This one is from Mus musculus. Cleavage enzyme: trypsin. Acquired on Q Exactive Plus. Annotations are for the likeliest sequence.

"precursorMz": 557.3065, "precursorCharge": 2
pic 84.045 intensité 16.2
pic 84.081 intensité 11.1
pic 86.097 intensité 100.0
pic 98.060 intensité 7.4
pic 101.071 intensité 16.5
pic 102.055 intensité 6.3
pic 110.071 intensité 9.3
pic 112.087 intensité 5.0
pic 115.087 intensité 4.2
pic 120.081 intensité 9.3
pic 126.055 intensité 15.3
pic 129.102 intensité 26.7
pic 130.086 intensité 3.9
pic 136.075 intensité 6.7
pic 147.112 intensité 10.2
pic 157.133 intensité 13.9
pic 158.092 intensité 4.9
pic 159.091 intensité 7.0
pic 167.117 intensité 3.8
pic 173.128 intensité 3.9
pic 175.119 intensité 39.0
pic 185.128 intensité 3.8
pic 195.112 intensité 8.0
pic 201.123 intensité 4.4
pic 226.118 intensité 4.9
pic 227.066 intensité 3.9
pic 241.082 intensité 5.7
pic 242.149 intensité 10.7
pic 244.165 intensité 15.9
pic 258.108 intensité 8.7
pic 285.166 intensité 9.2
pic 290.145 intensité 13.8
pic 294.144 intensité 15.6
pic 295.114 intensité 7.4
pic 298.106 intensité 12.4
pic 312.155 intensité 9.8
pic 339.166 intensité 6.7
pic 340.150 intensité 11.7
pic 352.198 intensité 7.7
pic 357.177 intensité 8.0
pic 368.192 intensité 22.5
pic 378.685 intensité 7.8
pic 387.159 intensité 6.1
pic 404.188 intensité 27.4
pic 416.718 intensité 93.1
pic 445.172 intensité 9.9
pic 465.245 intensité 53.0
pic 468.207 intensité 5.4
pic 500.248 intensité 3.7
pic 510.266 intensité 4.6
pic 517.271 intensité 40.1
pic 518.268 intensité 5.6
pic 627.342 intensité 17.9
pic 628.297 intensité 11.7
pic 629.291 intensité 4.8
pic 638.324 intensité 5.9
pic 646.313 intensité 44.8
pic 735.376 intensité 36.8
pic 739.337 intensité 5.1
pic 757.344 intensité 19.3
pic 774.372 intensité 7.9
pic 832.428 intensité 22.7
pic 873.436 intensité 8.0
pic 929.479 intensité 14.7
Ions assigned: 86.097 -> immonium L/I, 416.718 -> y7++, 465.245 -> y8++, 175.119 -> y1, 735.376 -> y6, 832.428 -> y7, 368.192 -> y6++, 101.071 -> immonium Q, 84.045 -> immonium Q-NH3, 929.479 -> y8, 157.133 -> a2, 195.112 -> PP internal, 136.075 -> immonium Y, 638.324 -> y5, 112.087 -> immonium R-NH3, 158.092 -> y1-NH3, 226.118 -> PQ internal, 510.266 -> y4, 167.117 -> b2-H2O, 185.128 -> b2
Candidate: ALPPPQTAYR
Match confidence: 0.99
PTMs: none
Bonds covered: 6 of 9
Source protein: Isoform 2 of Band 4.1-like protein 5 (Epb41l5, Q8BGS1-2)
Location: 464-473
Taxon: Mus musculus
Precursor neutral mass: 1112.598 Da